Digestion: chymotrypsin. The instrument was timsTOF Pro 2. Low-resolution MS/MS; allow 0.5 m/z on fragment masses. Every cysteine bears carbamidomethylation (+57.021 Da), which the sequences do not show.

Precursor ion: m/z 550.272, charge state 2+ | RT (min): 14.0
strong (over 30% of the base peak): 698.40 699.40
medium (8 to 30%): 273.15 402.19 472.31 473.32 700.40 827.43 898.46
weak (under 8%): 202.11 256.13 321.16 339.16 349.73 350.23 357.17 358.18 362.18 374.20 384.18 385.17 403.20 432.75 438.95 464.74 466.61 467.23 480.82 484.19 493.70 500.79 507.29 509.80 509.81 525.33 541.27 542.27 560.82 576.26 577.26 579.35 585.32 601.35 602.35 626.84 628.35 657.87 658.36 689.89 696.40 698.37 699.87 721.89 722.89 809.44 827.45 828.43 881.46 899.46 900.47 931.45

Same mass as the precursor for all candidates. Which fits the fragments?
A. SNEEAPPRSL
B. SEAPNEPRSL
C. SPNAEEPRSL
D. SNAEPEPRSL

D = SNAEPEPRSL. Count the b and y ions that match: 7 for A, 6 for B, 4 for C and 11 for D.

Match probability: 99%
Peak assignments: 698.40 [y6], 699.40 [y6 isotope], 472.31 [y4], 827.43 [y7], 898.46 [y8], 402.19 [b4], 273.15 [b3], 385.17 [b4-NH3], 899.46 [y8 isotope], 357.17 [y3-H2O], 349.73 [y6++], 374.20 [a4], 403.20 [b4 isotope]